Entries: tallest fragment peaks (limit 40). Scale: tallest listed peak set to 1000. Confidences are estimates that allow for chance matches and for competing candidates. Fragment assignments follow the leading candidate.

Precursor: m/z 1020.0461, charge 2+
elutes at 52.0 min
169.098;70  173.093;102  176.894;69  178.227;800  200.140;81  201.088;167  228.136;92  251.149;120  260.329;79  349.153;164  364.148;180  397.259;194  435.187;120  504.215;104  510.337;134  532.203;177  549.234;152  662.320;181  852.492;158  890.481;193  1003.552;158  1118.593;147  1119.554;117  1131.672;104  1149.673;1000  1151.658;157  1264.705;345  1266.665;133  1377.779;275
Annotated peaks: y3 +HLK (397.259) | y4 +L (510.337) | y7 +NLD (852.492) | y10 +PSI (1149.673) | y11 +D (1264.705) | y12 +I (1377.779) | b2 +AE (201.088) | b3 +Y (364.148) | b4 +A (435.187) | b5 +N (549.234) | b6 +I (662.320) | y10-H2O (1131.672) | b5-NH3 (532.203) | a2 (173.093) | NI-CO internal (200.140) | NI internal (228.136) | YAN internal (349.153)
What it could be:
1. AEYANIIDPSINLDLHLK, 99%
PTMs: none | Calculated mass: 2038.0735 Da | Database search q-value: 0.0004 | Protein match: Uncharacterized protein (I4F81_001068, A0ACC3BLU4) | Position in protein: 111-128 | Neutral mass: 2038.078 Da | Stretches of unproven order: A1-E2, P9-I11, N12-D14, H16-K18

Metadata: Organism: Pyropia haitanensis. Sample details: material: thalli; treatment: desiccation to 5% relative water content. Digestion protease: trypsin. How were the spectra acquired? On Orbitrap Fusion Lumos, using HCD.